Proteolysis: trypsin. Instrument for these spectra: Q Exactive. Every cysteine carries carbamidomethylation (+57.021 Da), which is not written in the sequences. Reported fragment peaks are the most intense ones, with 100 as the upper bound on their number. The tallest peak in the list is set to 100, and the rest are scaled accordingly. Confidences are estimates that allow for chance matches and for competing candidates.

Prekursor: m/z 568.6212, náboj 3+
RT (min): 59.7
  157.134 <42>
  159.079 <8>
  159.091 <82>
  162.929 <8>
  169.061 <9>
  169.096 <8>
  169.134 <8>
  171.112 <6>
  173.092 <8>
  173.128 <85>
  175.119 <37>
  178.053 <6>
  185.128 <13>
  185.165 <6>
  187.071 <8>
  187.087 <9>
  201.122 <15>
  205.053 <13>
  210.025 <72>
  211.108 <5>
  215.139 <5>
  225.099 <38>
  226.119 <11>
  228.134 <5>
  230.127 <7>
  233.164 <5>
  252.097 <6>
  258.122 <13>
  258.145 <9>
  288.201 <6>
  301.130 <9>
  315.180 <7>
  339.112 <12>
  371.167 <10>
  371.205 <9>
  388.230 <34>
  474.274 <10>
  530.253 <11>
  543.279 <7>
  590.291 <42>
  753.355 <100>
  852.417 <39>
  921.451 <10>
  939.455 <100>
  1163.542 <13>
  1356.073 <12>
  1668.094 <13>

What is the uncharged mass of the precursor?
1702.842 Da, i.e. (m/z − 1.00728) × 3.

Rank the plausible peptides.
ALWAVSHSVYSDNVR (confidence 99%)

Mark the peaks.
* 939.455 = y8
* 753.355 = y6
* 159.091 = imm W
* 157.134 = a2
* 590.291 = y5
* 852.417 = y7
* 225.099 = internal-SH
* 175.119 = y1
* 388.230 = y3
* 258.122 = internal-WA
* 1163.542 = y10
* 185.128 = b2
* 530.253 = y9-NH3 2+
* 921.451 = y8-H2O
* 258.145 = internal-AVS
* 371.205 = b3
* 230.127 = internal-WA-CO
* 171.112 = internal-AV